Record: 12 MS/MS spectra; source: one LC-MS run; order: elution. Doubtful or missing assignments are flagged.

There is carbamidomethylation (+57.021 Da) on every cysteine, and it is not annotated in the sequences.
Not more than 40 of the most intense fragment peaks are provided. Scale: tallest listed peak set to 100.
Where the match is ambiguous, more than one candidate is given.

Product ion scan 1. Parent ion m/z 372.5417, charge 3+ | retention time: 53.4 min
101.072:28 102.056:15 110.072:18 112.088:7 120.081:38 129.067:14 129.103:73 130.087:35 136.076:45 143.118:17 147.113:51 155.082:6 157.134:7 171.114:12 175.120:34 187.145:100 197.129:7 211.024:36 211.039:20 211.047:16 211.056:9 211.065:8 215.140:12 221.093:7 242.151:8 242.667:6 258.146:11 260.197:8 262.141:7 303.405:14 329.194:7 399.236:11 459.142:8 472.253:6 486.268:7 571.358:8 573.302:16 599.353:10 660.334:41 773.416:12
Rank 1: TLGALSTTHSK (prob. 99%)
Peak annotations: a(2) 187.145, y(1)-H2O 129.103, y(1) 147.113, y(6) 660.334, y(1)-NH3 130.087, immonium H 110.072, y(5) 573.302, y(7) 773.416, b(2) 215.140, int. LGA 242.151, b(2)-H2O 197.129, y(4) 472.253

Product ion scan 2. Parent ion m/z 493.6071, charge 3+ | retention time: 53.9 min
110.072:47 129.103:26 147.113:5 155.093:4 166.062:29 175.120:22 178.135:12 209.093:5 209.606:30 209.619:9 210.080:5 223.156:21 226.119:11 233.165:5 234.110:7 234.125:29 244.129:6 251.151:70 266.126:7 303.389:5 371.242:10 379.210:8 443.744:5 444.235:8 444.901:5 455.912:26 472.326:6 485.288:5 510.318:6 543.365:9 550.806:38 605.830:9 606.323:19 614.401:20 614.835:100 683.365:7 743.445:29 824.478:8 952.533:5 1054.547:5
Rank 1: LHQMQTNVRPVR (prob. 99%)
Peak annotations: y(10)++ 614.835, b(2) 251.151, immonium H 110.072, y(9)++ 550.806, y(11)+++ 455.912, y(1) 175.120, a(2) 223.156, y(10)-NH3++ 606.323, y(3) 371.242, y(10)-H2O++ 605.830, b(3) 379.210, y(7)-NH3 824.478, y(11)++ 683.365, int. HQ 266.126, y(4)-NH3 510.318, y(8)++ 485.288, y(8)-NH3 952.533
Likely interfering peptide: DKEAAIIAR, charge 2, m/z 493.79; its peaks: b(2) 244.129, y(4) 472.326, y(5) 543.365, y(6) 614.401, y(7) 743.445

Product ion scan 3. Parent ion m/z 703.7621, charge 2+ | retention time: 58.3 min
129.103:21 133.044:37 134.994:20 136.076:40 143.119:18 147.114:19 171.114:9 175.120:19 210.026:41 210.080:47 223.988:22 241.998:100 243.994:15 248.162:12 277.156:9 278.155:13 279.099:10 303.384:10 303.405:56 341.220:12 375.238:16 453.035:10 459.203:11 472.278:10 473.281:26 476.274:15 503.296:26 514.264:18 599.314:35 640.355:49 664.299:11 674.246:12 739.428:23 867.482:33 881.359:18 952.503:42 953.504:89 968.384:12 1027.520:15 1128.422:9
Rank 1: YDCSGCGDVDMK (prob. 90%)
Peak annotations: immonium Y 136.076, immonium C(cam) 133.044, y(1)-H2O 129.103, y(1) 147.114, y(8) 881.359, y(2) 278.155, y(9) 968.384, y(6) 664.299, b(2) 279.099, y(10) 1128.422

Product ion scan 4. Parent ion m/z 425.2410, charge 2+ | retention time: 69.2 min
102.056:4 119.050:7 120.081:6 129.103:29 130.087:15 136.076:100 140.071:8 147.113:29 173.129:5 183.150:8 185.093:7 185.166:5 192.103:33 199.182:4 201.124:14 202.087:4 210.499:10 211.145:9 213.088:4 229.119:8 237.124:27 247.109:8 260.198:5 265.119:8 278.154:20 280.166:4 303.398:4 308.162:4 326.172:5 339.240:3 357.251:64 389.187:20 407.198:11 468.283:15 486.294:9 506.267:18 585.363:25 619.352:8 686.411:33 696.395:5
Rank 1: YTVEPLK (prob. 99%)
Peak annotations: immonium Y 136.076, y(3) 357.251, y(6) 686.411, y(1) 147.113, y(1)-H2O 129.103, a(2) 237.124, y(5) 585.363, y(1)-NH3 130.087, y(4)-H2O 468.283, int. TV 201.124, int. PL 211.145, y(4) 486.294, int. VE 229.119, b(2) 265.119, int. PL-CO 183.150, b(2)-H2O 247.109, y(2) 260.198, int. TV-CO 173.129, int. VEP 326.172, int. VEP-H2O 308.162, immonium E 102.056, y(3)-H2O 339.240

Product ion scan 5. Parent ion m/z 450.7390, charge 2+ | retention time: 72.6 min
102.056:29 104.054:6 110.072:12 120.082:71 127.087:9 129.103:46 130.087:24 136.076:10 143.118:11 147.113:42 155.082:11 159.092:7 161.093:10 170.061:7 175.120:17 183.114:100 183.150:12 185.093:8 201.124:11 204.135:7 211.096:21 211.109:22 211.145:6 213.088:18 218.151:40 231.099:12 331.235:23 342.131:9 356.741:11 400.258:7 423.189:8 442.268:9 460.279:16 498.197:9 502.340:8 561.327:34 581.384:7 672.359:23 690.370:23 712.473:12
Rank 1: [-17.0265]-QVETELAK (prob. 99%)
Peak annotations: a(2) 183.114, y(1)-H2O 129.103, y(1) 147.113, y(2) 218.151, y(5) 561.327, immonium E 102.056, y(1)-NH3 130.087, y(6) 690.370, y(3) 331.235, y(6)-H2O 672.359, b(2) 211.109, int. ET-H2O 213.088, y(4) 460.279, int. ET 231.099, y(2)-NH3 201.124, y(4)-H2O 442.268, b(4)-H2O 423.189

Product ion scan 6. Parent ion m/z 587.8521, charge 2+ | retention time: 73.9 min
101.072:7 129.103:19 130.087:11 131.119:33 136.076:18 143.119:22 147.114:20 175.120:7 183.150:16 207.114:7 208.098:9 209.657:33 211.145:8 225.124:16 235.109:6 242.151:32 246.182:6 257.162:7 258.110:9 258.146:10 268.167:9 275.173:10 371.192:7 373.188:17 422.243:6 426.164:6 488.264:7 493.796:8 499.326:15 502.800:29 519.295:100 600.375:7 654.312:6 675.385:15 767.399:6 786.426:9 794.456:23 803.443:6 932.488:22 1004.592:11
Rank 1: GIPLGHTPGVVK (prob. 99%)
Peak annotations: y(10)++ 502.800, y(8) 794.456, a(2) 143.119, y(1) 147.114, y(1)-H2O 129.103, y(5) 499.326, y(10) 1004.592, y(1)-NH3 130.087, b(3) 268.167, y(10)-H2O++ 493.796, y(6) 600.375, y(2) 246.182
Likely interfering peptide: LQEQGVPFQK, charge 2, m/z 587.32; its peaks: b(2) 242.151, y(2) 275.173, b(3) 371.192, y(3) 422.243, y(4) 519.295, y(6) 675.385, y(7) 803.443, y(8) 932.488

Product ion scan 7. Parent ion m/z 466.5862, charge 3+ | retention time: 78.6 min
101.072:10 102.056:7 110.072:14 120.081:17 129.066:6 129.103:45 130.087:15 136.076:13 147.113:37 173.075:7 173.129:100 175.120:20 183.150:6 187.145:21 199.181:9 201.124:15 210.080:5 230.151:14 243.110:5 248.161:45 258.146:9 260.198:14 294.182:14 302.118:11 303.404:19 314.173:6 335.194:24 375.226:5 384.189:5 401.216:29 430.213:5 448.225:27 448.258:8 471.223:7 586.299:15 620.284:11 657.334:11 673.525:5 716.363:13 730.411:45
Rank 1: ILNSLAEAGQPER (prob. 90%)
Peak annotations: y(3) 401.216, y(1) 175.120, y(5) 586.299, y(6) 657.334, immonium Q 101.072, a(2) 199.181, immonium E 102.056, y(3)-NH3 384.189

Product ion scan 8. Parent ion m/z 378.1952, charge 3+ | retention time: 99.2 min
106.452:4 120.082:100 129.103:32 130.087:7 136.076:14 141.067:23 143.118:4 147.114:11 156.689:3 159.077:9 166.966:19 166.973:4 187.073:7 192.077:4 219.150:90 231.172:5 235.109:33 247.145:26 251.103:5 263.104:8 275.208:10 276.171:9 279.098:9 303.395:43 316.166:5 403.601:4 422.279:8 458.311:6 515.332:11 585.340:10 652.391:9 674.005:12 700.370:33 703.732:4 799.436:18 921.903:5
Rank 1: ADFVDYFKK (prob. 99%)
Peak annotations: immonium F 120.082, y(5) 700.370, y(1)-H2O 129.103, y(6) 799.436, immonium Y 136.076, y(1) 147.114, y(4) 585.340, y(2) 275.208, a(2) 159.077, y(3) 422.279, y(1)-NH3 130.087, b(2) 187.073

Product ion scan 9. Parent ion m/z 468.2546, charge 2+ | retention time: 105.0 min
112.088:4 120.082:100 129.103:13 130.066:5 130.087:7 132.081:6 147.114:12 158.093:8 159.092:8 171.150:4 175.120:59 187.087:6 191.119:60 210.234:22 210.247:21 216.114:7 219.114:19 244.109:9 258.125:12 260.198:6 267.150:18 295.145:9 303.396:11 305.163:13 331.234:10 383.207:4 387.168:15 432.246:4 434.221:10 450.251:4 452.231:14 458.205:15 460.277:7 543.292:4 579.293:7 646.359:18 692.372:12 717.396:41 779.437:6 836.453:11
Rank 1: AFAWEAIK (prob. 99%)
Peak annotations: immonium F 120.082, a(2) 191.119, y(6) 717.396, b(2) 219.114, y(5) 646.359, int. AWE 387.168, int. AWEA 458.205, y(1)-H2O 129.103, y(1) 147.114, int. AW 258.125, y(3) 331.234, immonium W 159.092, y(4) 460.277, y(1)-NH3 130.087, y(2) 260.198

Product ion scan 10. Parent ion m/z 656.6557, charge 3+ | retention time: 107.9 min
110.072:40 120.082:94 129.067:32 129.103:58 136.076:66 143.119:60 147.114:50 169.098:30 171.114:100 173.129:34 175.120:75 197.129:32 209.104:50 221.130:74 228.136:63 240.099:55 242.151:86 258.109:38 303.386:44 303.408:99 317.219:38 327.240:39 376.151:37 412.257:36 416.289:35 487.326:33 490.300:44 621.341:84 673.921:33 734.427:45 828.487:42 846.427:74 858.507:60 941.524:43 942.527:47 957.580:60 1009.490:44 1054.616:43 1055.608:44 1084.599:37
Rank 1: AVVQPYDWYGSYVHQR (prob. 90%)
Peak annotations: b(2) 171.114, y(1) 175.120, y(7) 846.427, immonium Y 136.076, a(2) 143.119, y(8) 1009.490, immonium H 110.072, int. PYD 376.151

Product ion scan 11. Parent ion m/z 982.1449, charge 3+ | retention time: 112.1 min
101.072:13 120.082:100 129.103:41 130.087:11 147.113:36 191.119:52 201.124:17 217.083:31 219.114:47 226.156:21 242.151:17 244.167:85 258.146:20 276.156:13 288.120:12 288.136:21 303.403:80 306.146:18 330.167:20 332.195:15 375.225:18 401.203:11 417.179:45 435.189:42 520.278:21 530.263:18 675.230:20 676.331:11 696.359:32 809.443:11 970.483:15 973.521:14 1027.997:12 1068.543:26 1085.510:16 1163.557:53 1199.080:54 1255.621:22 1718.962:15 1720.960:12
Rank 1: FASEIAGVDDLGTTGRGNDMQIGTYVEK (prob. 99%)
Peak annotations: immonium F 120.082, y(23)++ 1199.080, y(22)++ 1163.557, a(2) 191.119, b(2) 219.114, b(4)-H2O 417.179, b(4) 435.189, y(1)-H2O 129.103, y(1) 147.113, y(6) 696.359, int. SE 217.083, y(9) 1068.543, y(24)++ 1255.621, b(3)-H2O 288.136, y(4)-H2O 520.278, int. SEI 330.167, y(2)-H2O 258.146, b(3) 306.146, y(3) 375.225, b(5)-H2O 530.263, int. QI 242.151, y(20)++ 1085.510, y(18)++ 970.483, immonium Q 101.072, y(2) 276.156, int. ASE 288.120, y(19)++ 1027.997, y(1)-NH3 130.087, b(7) 676.331, int. ASEI 401.203, y(7) 809.443

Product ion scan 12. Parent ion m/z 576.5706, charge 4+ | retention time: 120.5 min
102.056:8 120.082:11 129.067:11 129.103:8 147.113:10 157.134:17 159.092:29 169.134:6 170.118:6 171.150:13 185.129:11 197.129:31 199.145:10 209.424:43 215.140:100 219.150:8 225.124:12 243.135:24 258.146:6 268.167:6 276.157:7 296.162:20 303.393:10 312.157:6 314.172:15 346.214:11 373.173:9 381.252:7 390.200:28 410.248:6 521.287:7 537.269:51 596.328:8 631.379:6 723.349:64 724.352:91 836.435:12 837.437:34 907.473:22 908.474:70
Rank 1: VVFVPVDVTSEKDVSAALQTAK (prob. 60%)
Peak annotations: a(2) 171.150, b(3) 346.214, immonium F 120.082, y(1) 147.113, b(2) 199.145, immonium E 102.056, y(1)-H2O 129.103, y(6) 631.379

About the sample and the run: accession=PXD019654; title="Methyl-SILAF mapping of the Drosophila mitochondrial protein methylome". The origin of the sample is Drosophila melanogaster. Protease: trypsin. Fragmentation method: HCD.